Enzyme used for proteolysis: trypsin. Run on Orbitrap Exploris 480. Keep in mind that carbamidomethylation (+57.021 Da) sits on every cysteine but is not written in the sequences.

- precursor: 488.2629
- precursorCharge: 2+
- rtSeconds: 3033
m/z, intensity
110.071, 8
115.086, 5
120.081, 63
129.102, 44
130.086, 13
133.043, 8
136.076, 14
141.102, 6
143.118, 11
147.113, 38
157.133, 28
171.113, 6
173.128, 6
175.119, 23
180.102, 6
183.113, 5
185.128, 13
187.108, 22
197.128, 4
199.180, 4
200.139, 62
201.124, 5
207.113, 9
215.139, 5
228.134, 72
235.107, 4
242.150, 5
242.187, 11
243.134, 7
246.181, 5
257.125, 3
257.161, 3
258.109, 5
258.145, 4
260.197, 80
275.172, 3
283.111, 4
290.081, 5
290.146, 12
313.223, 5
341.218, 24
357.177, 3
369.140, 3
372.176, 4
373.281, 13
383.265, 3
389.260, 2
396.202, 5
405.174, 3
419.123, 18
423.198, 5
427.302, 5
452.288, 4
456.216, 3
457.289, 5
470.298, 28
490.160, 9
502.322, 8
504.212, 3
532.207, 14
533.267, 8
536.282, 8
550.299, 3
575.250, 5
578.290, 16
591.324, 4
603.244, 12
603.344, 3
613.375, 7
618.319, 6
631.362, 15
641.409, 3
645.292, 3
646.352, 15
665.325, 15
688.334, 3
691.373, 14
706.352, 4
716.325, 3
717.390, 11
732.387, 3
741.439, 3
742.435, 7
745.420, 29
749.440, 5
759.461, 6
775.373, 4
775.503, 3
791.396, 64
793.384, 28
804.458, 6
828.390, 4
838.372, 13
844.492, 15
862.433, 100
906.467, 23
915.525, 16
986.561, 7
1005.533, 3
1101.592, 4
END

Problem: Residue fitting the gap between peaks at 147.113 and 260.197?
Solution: The gap equals 113.084 and corresponds to leucine or isoleucine (L/I), which has a residue mass of 113.084.

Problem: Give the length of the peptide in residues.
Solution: Length: 8 residues.

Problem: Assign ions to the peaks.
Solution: [(147.113, "y1 +K"), (260.197, "y2 +L"), (373.281, "y3 +L"), (502.322, "y4 +E"), (631.362, "y5 +E"), (791.396, "y6 +C"), (396.202, "y6++"), (862.433, "y7 +A"), (185.128, "b2 +IA"), (603.244, "b5 +CEE"), (716.325, "b6 +L"), (129.102, "y1-H2O"), (130.086, "y1-NH3"), (242.187, "y2-H2O"), (157.133, "a2"), (575.250, "a5"), (688.334, "a6"), (372.176, "internal EEL"), (419.123, "internal CEE"), (490.160, "internal ACEE"), (532.207, "internal CEEL"), (133.043, "immonium C(cam)")]

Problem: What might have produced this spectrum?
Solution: IACEELLK
Reliability: 99%

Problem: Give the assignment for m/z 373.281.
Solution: m/z: 373.281 | Ion: y3 | Description: the last 3 residues (LLK), charge 1+